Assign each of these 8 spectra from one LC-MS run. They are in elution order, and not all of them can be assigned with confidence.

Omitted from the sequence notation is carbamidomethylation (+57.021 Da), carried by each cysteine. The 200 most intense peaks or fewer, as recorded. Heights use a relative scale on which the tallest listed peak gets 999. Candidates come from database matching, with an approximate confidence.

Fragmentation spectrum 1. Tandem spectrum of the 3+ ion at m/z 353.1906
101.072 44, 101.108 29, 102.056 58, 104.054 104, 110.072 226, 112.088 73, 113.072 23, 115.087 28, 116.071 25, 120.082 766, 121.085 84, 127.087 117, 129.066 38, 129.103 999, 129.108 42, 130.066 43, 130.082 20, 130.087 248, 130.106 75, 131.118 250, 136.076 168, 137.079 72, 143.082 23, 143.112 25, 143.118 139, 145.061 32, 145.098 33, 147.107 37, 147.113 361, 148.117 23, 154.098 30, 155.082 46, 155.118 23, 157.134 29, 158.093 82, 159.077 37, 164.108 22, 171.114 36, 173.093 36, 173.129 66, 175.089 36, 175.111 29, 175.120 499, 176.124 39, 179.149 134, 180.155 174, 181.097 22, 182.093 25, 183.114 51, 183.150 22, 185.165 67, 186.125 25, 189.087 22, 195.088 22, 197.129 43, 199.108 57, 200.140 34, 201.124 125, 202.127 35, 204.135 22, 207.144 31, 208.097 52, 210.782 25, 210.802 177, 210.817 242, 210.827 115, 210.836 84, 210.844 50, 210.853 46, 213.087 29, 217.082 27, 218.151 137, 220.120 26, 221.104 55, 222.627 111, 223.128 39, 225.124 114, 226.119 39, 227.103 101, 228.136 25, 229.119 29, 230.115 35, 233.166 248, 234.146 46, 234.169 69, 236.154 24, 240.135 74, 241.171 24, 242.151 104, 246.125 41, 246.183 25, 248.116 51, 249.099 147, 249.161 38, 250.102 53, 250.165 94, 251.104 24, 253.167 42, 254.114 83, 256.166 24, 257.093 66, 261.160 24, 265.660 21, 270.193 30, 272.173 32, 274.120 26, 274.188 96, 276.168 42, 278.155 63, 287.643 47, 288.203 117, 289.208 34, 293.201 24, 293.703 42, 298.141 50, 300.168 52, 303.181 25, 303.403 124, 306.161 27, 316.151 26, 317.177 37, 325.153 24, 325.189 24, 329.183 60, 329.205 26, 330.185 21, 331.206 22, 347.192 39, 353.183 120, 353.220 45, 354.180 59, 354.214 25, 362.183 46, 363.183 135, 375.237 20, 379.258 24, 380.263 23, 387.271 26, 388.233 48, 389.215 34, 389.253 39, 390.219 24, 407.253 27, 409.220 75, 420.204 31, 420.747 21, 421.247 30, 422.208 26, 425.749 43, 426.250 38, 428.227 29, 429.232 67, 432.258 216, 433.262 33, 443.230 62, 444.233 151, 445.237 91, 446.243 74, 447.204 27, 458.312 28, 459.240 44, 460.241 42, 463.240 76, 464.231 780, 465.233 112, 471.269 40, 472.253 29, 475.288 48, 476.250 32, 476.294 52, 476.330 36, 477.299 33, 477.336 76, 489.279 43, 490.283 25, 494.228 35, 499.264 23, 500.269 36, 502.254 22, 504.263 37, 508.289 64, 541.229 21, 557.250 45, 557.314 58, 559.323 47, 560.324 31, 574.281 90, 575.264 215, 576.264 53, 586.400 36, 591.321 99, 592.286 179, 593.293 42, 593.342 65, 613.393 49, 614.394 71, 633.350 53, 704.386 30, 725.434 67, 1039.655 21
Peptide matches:
1. KM(+15.99)FKSEAAK isolated at M+2, probability 30%
2. something unlisted, probability 70%
Precursor neutral mass: 1056.550 Da (M+2 peak)
Matched peaks:
101.108 a1
102.056 Imm-E
104.054 Imm-M
120.082 Imm-F
121.085 Imm-F M+1
129.103 y1-H2O
130.087 y1-NH3
145.098 y3++
147.113 y1
148.117 y1 M+1
201.124 y2-NH3
202.127 y2-NH3 M+1
218.151 y2
317.177 y6++
464.231 y8++
633.350 y6

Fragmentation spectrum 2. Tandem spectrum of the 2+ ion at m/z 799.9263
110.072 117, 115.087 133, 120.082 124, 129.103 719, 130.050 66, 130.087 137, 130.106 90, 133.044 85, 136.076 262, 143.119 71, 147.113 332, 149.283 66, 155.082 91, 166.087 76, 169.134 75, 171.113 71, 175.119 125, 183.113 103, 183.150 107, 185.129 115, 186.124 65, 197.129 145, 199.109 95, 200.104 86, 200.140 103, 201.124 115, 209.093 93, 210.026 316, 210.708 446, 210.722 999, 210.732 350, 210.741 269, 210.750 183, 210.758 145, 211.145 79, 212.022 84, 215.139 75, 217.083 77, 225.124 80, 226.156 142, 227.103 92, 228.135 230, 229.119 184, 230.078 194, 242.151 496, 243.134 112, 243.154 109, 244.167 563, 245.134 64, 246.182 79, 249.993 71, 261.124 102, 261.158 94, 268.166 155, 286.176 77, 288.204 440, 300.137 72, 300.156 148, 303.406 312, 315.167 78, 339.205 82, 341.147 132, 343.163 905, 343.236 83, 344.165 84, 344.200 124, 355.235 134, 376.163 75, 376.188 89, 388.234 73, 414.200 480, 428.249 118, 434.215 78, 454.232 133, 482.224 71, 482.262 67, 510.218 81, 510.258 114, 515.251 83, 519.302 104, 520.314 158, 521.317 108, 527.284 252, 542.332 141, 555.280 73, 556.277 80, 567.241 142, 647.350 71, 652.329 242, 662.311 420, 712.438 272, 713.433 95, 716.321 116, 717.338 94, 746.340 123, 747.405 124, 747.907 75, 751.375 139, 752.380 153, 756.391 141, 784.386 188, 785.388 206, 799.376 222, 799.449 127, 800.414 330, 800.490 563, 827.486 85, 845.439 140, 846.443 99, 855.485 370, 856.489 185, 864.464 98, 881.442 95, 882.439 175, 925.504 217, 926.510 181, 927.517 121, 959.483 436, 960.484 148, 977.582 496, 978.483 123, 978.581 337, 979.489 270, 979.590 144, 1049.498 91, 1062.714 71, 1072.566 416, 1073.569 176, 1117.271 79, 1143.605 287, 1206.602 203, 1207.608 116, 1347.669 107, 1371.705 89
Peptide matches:
1. INDLAINSTDGAAVPK, probability 99%
Molecular formula: C68H115N19O25; Precursor error: +4.3 ppm; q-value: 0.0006; Precursor neutral mass: 1597.838 Da
Matched peaks:
129.103 y1-H2O
130.087 y1-NH3
130.106 y1-H2O M+1
147.113 y1
200.104 GAA internal
200.140 a2
226.156 y2-H2O
228.135 b2
242.151 AAV internal
243.154 AAV internal M+1
244.167 y2
268.166 AVP internal
300.156 DLA internal
315.167 a3
339.205 AAVP internal
343.163 b3
343.236 y3
344.165 b3 M+1
414.200 NDLA internal
510.258 b5-NH3
527.284 b5
542.332 y6
845.439 y9
846.443 y9 M+1
959.483 y10
960.484 y10 M+1
1072.566 y11
1073.569 y11 M+1
1143.605 y12
1371.705 y14

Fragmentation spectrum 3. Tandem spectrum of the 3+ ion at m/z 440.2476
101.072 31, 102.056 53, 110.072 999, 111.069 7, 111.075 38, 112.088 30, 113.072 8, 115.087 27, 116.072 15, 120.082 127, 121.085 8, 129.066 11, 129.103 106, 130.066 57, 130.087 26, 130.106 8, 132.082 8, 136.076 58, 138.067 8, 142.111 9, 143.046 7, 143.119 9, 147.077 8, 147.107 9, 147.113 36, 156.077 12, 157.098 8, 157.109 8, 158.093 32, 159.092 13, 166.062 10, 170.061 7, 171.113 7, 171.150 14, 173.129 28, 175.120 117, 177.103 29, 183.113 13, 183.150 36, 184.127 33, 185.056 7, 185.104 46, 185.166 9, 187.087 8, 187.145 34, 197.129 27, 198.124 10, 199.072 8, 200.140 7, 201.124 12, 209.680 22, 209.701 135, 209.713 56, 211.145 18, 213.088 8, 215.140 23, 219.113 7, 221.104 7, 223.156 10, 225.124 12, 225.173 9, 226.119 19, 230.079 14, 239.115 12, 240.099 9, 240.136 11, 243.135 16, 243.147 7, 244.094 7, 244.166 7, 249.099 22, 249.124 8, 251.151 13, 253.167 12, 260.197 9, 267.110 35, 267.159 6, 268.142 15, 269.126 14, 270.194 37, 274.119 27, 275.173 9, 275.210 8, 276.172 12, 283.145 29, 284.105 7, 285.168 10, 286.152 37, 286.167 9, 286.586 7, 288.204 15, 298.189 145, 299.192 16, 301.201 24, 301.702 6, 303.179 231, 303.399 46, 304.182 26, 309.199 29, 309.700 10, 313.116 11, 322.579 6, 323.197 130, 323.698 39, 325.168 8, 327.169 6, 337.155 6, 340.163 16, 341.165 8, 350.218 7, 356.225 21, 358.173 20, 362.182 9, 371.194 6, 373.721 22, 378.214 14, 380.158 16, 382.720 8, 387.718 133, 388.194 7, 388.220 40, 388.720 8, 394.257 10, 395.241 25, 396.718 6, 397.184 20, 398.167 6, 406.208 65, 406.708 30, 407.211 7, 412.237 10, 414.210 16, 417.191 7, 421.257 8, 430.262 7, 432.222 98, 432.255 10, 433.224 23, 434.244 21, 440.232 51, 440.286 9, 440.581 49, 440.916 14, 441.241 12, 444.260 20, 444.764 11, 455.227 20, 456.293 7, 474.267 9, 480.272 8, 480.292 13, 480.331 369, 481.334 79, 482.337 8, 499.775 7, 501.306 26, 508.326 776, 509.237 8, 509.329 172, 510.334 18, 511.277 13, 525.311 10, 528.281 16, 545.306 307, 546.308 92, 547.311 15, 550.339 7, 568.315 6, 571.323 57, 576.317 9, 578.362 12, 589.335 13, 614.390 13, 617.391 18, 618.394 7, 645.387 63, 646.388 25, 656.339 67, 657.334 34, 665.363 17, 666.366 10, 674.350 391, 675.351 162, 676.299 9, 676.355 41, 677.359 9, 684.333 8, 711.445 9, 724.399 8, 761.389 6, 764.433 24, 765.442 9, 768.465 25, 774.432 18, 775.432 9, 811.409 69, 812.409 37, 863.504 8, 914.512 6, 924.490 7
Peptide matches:
1. (+27.99)-RIPLHELEQR, probability 85%
2. something unlisted, probability 15%
Molecular formula: C57H95N19O17; Precursor error: +4.3 ppm; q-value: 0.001; Species: Drosophila melanogaster; Precursor neutral mass: 1317.721 Da
Matched peaks:
101.072 Imm-Q
102.056 Imm-E
110.072 Imm-H
111.075 Imm-H M+1
112.088 Imm-R-NH3
157.109 a1
158.093 y1-NH3
175.120 y1
183.150 IP-CO internal
185.104 b1
198.124 b3++
211.145 IP internal
215.140 EL-CO internal
223.156 LH-CO internal
225.124 EL-H2O internal
239.115 HE-CO internal
243.135 EL internal
249.099 HE-H2O internal
251.151 LH internal
267.110 HE internal
270.194 a2
285.168 y2-H2O
286.152 y2-NH3
298.189 b2
299.192 b2 M+1
303.179 y2
304.182 y2 M+1
323.197 b5++
323.698 b5++ M+1
371.194 LEQ internal
378.214 b3-NH3
387.718 b6++
388.220 b6++ M+1
388.720 b6++ M+2
395.241 b3
406.208 y6++
406.708 y6++ M+1
407.211 y6++ M+2
414.210 y3-H2O
432.222 y3
433.224 y3 M+1
434.244 precursor-H2O+++
444.260 b7++
444.764 b7++ M+1
480.331 a4
481.334 a4 M+1
482.337 a4 M+2
499.775 b8-H2O++
508.326 b4
509.237 HELE internal
509.329 b4 M+1
510.334 b4 M+2
511.277 y8++
528.281 y4-NH3
545.306 y4
546.308 y4 M+1
547.311 y4 M+2
617.391 a5
618.394 a5 M+1
645.387 b5
646.388 b5 M+1
656.339 y5-H2O
674.350 y5
675.351 y5 M+1
676.355 y5 M+2
677.359 y5 M+3
774.432 b6
775.432 b6 M+1
811.409 y6
812.409 y6 M+1
924.490 y7

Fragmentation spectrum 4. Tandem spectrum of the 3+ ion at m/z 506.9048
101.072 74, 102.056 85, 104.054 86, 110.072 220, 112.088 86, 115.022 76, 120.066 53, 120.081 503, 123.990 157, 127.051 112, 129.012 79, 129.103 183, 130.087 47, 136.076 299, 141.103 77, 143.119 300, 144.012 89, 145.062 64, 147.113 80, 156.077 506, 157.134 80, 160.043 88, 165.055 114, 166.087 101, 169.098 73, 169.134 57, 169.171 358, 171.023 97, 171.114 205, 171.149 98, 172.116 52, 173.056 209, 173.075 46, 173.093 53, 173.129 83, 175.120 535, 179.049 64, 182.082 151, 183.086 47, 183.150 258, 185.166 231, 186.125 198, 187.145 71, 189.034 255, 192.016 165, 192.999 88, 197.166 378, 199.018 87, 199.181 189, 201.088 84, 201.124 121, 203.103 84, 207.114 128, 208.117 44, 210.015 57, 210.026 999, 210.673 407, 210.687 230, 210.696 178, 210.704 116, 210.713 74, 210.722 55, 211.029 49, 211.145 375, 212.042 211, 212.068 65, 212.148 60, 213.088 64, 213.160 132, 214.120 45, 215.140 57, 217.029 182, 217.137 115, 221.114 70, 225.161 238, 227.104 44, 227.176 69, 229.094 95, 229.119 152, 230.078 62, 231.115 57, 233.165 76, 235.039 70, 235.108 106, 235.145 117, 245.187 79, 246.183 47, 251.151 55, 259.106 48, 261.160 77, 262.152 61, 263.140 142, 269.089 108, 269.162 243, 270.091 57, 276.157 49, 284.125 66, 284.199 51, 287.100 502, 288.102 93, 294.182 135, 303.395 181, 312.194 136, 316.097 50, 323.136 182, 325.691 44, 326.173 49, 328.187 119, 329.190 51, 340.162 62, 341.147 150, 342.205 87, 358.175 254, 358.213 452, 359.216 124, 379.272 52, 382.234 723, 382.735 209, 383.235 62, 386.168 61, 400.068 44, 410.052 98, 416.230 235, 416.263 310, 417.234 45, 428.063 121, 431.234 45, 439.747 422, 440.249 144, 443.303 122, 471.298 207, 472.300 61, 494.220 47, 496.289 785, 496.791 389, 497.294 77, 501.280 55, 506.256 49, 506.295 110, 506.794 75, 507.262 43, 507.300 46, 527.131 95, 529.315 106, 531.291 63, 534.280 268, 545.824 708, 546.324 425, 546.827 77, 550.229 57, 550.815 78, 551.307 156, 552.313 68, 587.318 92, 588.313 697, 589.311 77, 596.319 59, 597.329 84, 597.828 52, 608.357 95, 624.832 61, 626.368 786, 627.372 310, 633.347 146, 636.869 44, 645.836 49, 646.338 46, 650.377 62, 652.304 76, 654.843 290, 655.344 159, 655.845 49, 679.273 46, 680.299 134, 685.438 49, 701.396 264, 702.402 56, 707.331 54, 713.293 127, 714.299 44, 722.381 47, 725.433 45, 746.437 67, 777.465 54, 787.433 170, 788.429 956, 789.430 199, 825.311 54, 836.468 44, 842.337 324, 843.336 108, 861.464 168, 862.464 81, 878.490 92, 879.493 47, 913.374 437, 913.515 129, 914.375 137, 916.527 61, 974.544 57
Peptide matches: none found
Precursor neutral mass: 1517.693 Da

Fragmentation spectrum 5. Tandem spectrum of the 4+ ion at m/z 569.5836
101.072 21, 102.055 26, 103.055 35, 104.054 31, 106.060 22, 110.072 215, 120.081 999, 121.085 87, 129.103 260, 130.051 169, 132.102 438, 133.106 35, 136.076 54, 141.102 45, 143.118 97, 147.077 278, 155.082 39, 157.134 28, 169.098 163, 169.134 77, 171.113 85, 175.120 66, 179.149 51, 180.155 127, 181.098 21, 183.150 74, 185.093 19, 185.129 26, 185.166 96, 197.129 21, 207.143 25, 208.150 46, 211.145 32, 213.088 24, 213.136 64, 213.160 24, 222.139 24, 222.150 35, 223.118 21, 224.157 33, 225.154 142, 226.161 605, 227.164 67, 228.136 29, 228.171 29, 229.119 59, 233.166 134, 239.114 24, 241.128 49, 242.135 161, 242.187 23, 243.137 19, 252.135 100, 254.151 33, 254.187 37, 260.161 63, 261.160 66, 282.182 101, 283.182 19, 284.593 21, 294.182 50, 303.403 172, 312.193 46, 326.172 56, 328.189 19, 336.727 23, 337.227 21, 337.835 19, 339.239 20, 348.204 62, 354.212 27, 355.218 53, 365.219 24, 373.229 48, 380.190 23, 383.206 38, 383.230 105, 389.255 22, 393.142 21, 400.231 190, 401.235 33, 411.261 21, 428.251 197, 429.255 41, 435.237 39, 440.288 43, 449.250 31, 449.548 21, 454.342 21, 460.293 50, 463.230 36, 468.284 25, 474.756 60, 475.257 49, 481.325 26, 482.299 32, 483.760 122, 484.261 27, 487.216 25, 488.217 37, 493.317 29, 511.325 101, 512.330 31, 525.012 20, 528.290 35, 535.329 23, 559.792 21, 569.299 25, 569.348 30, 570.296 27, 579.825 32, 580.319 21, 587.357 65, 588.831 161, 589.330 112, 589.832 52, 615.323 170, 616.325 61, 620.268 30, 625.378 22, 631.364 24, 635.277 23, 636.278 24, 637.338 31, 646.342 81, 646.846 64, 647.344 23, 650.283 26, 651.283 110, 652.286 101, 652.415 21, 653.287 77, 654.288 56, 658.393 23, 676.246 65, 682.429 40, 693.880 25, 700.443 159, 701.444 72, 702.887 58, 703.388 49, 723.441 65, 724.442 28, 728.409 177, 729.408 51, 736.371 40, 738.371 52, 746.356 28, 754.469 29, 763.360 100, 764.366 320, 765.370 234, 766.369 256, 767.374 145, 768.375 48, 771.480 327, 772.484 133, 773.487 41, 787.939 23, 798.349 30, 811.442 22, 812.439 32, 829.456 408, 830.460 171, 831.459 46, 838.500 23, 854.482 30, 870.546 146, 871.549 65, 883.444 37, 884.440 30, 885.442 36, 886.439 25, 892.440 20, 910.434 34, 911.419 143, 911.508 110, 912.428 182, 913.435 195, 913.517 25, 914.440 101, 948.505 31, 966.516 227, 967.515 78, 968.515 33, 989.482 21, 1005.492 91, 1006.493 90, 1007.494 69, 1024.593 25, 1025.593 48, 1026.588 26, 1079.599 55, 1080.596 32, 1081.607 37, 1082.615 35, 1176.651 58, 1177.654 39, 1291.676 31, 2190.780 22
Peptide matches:
1. FLKPTLAVIDPLHTLSQPQR isolated at M+1, probability 99%
Molecular formula: C105H172N28O28; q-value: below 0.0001; Precursor neutral mass: 2274.305 Da (M+1 peak)
Matched peaks:
101.072 Imm-Q
110.072 Imm-H
120.081 Imm-F
121.085 Imm-F M+1
175.120 y1
233.166 a2
261.160 b2
294.182 b5++
312.193 PTL internal
326.172 IDP internal
328.189 VID internal
339.239 LKP internal
348.204 PLH internal
383.206 y3-NH3
383.230 PTLA internal
389.255 b3
400.231 y3
401.235 y3 M+1
440.288 LKPT internal
449.250 PLHT internal
463.230 DPLH internal
474.756 y8-H2O++
475.257 y8-H2O++ M+1
482.299 PTLAV internal
483.760 y8++
484.261 y8++ M+1
528.290 y4
579.825 y10-H2O++
580.319 y10-NH3++
587.357 b5
588.831 y10++
589.330 y10++ M+1
589.832 y10++ M+2
615.323 y5
616.325 y5 M+1
637.338 y11-H2O++
646.342 y11++
646.846 y11++ M+1
647.344 y11++ M+2
682.429 b6-H2O
693.880 y12-H2O++
700.443 b6
701.444 b6 M+1
702.887 y12++
703.388 y12++ M+1
728.409 y6
729.408 y6 M+1
771.480 b7
772.484 b7 M+1
773.487 b7 M+2
787.939 y14++
811.442 y7-H2O
812.439 y7-H2O M+1
829.456 y7
830.460 y7 M+1
831.459 y7 M+2
870.546 b8
871.549 b8 M+1
948.505 y8-H2O
966.516 y8
967.515 y8 M+1
968.515 y8 M+2
1079.599 y9
1080.596 y9 M+1
1081.607 y9 M+2
1082.615 y9 M+3
1176.651 y10
1177.654 y10 M+1
1291.676 y11

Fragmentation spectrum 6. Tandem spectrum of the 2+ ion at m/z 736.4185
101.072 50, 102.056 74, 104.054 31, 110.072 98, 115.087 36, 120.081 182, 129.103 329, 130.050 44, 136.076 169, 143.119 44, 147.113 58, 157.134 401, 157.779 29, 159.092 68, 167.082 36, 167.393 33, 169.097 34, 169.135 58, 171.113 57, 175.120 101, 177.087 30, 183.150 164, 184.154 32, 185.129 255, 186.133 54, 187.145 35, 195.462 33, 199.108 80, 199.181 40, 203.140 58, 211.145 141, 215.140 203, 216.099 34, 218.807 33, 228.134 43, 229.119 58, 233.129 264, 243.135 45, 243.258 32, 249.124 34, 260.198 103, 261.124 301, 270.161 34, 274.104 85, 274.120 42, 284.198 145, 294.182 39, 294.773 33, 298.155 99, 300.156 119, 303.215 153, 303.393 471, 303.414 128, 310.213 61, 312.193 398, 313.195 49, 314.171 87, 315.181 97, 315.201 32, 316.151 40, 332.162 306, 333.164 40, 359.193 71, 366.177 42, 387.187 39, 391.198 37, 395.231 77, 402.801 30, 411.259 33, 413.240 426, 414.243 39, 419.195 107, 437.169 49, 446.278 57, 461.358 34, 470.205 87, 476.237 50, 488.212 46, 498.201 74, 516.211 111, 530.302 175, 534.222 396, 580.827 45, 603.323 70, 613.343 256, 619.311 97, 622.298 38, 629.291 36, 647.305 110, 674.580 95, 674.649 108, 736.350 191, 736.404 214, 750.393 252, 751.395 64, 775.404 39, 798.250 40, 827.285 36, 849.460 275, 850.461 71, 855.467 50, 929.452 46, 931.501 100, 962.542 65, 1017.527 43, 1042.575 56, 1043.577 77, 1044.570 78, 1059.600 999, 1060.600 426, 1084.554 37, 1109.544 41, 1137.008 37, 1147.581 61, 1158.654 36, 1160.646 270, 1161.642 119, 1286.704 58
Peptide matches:
1. (+27.99)-GLITPIVFNADRK, probability 85%
2. something unlisted, probability 15%
Molecular formula: C67H110N18O19; Precursor error: +2.0 ppm; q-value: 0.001; Precursor neutral mass: 1470.822 Da
Matched peaks:
120.081 Imm-F
129.103 y1-H2O
147.113 y1
171.113 a2
199.108 b2
284.198 a3
294.182 b3-H2O
303.215 y2
310.213 PIV internal
312.193 b3
313.195 b3 M+1
395.231 b4-H2O
411.259 TPIV internal
413.240 b4
414.243 b4 M+1
530.302 y9++
580.827 y10++
603.323 y5
750.393 y6
751.395 y6 M+1
849.460 y7
850.461 y7 M+1
962.542 y8
1042.575 y9-NH3
1059.600 y9
1060.600 y9 M+1
1160.646 y10
1161.642 y10 M+1

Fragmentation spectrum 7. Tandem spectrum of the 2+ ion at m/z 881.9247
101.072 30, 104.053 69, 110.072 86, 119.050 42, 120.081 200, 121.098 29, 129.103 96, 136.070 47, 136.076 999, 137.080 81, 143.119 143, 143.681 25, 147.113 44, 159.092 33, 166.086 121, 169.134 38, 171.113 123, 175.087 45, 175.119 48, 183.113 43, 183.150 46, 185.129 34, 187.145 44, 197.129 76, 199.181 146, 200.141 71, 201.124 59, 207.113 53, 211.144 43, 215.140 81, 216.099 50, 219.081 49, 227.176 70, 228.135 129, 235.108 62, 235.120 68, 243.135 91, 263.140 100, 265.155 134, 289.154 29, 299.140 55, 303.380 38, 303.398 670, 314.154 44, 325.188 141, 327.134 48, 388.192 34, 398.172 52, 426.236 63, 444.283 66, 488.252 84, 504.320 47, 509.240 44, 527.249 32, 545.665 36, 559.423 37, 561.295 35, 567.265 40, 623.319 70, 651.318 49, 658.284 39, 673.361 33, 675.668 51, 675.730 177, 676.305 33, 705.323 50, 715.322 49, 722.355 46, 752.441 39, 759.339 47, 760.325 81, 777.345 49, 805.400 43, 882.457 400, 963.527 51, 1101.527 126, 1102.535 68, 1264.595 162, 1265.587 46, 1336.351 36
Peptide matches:
1. MSLNTETPLNYYAVF, probability 99%
Molecular formula: C81H119N17O25S; Precursor error: +3.7 ppm; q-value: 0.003; Species: Drosophila melanogaster; Precursor neutral mass: 1761.835 Da
Matched peaks:
104.053 Imm-M
120.081 Imm-F
136.076 Imm-Y
137.080 Imm-Y M+1
166.086 y1
219.081 b2
265.155 y2
314.154 b3-H2O
325.188 PLN internal
398.172 YYA internal
426.236 TPLN internal
488.252 PLNY internal
651.318 PLNYY internal
658.284 b6-H2O
676.305 b6
722.355 PLNYYA internal
759.339 b7-H2O
760.325 b7-NH3
777.345 b7
1101.527 b10
1102.535 b10 M+1
1264.595 b11
1265.587 b11 M+1

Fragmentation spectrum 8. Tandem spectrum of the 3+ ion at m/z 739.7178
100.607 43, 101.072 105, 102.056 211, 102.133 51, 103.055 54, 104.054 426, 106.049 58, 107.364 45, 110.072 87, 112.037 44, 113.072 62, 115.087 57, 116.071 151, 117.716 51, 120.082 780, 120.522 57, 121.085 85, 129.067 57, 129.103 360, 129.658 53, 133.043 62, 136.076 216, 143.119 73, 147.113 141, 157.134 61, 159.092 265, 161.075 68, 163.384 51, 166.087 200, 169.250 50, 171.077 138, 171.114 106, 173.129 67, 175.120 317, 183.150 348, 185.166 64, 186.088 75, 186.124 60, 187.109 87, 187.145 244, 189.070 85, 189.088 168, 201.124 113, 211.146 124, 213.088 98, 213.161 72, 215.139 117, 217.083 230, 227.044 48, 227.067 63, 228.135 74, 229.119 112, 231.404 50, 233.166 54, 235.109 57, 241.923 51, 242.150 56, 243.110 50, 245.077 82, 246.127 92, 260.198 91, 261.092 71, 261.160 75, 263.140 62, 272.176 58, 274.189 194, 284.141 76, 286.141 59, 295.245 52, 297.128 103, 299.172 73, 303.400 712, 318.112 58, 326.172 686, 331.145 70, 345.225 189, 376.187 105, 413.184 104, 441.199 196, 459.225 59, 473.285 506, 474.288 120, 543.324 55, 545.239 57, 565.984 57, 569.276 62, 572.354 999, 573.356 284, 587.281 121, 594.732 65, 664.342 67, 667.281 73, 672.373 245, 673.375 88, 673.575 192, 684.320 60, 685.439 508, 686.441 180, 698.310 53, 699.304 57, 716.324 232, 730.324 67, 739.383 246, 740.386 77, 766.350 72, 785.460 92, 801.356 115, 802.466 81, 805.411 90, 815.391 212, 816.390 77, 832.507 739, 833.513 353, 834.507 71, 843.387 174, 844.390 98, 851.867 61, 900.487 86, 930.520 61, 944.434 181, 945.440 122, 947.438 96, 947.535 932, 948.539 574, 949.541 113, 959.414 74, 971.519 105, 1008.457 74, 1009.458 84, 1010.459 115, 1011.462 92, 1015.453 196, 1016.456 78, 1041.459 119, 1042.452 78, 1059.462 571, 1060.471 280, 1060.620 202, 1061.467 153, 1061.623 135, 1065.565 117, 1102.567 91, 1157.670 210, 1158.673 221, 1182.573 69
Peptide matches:
1. TDGGKQEVEDPLDFLVQAVR isolated at M+1, probability 99%
Molecular formula: C96H154N26O34; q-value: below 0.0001; Species: Drosophila melanogaster; Precursor neutral mass: 2216.132 Da (M+1 peak)
Matched peaks:
101.072 Imm-Q
102.056 Imm-E
120.082 Imm-F
121.085 Imm-F M+1
143.119 AV-CO internal
171.114 AV internal
175.120 y1
183.150 PL-CO internal
185.166 LV-CO internal
186.124 GK internal
189.088 a2
201.124 EV-CO internal
211.146 PL internal
213.088 DP internal
213.161 LV internal
217.083 b2
227.067 ED-H2O internal
228.135 VQ internal
229.119 EV internal
233.166 FL-CO internal
245.077 ED internal
261.160 FL internal
274.189 y2
299.172 VQA internal
326.172 DPL internal
345.225 y3
376.187 LDF internal
441.199 VEDP internal
459.225 b5
473.285 y4
474.288 y4 M+1
572.354 y5
573.356 y5 M+1
587.281 b6
685.439 y6
686.441 y6 M+1
698.310 b7-H2O
699.304 b7-NH3
716.324 b7
739.383 precursor+++
766.350 b14++
815.391 b8
816.390 b8 M+1
832.507 y7
833.513 y7 M+1
944.434 b9
945.440 b9 M+1
947.535 y8
948.539 y8 M+1
949.541 y8 M+2
1041.459 b10-H2O
1059.462 b10
1060.471 b10 M+1
1060.620 y9
1061.467 b10 M+2
1061.623 y9 M+1
1157.670 y10
1158.673 y10 M+1

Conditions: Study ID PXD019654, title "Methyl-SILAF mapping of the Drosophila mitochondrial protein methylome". Source organism: Drosophila melanogaster. Enzymatic digestion was performed using trypsin. Dissociation method: HCD.